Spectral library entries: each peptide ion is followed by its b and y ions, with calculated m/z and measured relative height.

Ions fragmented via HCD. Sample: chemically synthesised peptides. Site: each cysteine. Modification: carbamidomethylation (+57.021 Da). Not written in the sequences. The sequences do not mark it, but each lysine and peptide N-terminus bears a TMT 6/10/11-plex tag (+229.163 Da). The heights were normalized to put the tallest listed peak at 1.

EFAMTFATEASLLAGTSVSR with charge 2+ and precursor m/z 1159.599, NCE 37
(175.12,0.26) y1
(359.21,1.00) b1
(506.28,0.78) b2
(577.32,0.96) b3
(606.32,0.21) y6
(677.36,0.13) y7
(708.36,0.77) b4
(790.44,0.19) y8
(809.41,0.49) b5
(903.53,0.11) y9
(956.47,0.30) b6
(1027.51,0.24) b7
(1061.59,0.27) y11
(1190.64,0.15) y12
(1257.60,0.11) b9
(1291.69,0.16) y13
(1362.72,0.18) y14
(1509.79,0.18) y15
(1610.84,0.16) y16
(1741.88,0.19) y17

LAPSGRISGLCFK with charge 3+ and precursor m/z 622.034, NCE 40
(342.19,0.05) y3 2+
(343.25,0.95) b1
(376.28,0.81) y1
(406.25,0.19) b6 2+
(414.29,1.00) b2
(506.31,0.03) b8 2+
(523.34,0.52) y2
(534.82,0.03) b9 2+
(591.36,0.05) b10 2+
(598.38,0.16) b4
(605.35,0.03) y8 2+
(633.86,0.05) y9 2+
(655.40,0.17) b5
(671.38,0.09) b11 2+
(677.38,0.04) y10 2+
(683.37,0.57) y3
(725.91,0.38) y11 2+
(744.91,0.03) b12 2+
(761.42,0.36) y12 2+
(796.46,0.20) y4
(853.48,0.57) y5
(940.51,0.42) y6
(1053.60,0.19) y7
(1068.64,0.03) b9
(1353.75,0.04) y10
(1450.80,0.04) y11

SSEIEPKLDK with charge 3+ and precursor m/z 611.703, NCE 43
(317.20,0.25) b1
(376.28,1.00) y1
(404.23,0.20) b2
(481.33,0.03) y4 2+
(491.30,0.25) y2
(529.85,0.58) y5 2+
(533.28,0.85) b3
(594.37,0.06) y6 2+
(604.39,0.23) y3
(615.36,0.11) b7 2+
(646.36,0.35) b4
(650.92,0.06) y7 2+
(671.90,0.03) b8 2+
(729.42,0.19) b9 2+
(758.95,0.03) y9 2+
(775.40,0.51) b5
(872.46,0.03) b6
(961.64,0.02) y4
(1058.70,0.10) y5
(1187.74,0.02) y6

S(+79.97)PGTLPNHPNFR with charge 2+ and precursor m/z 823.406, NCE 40
(175.12,0.44) y1
(322.19,0.16) y2
(397.17,0.67) b1
(533.28,1.00) y4
(625.33,0.06) y11 2+
(670.34,0.34) y5
(784.38,0.05) y6
(881.44,0.90) y7
(994.52,0.17) y8
(1095.57,0.06) y9
(1152.59,0.10) y10
(1249.64,0.65) y11

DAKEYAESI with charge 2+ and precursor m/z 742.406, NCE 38
(132.10,0.08) y1
(219.13,0.16) y2
(345.20,0.44) b1
(348.18,0.01) y3
(416.23,0.11) b2
(451.77,0.66) b4 2+
(533.30,0.67) b5 2+
(568.82,0.63) b6 2+
(633.34,1.00) b7 2+
(676.86,0.35) b8 2+
(773.49,0.03) b3
(902.53,0.05) b4
(1065.60,0.03) b5
(1068.58,0.03) y7
(1136.64,0.03) b6
(1139.61,0.10) y8
(1265.68,0.02) b7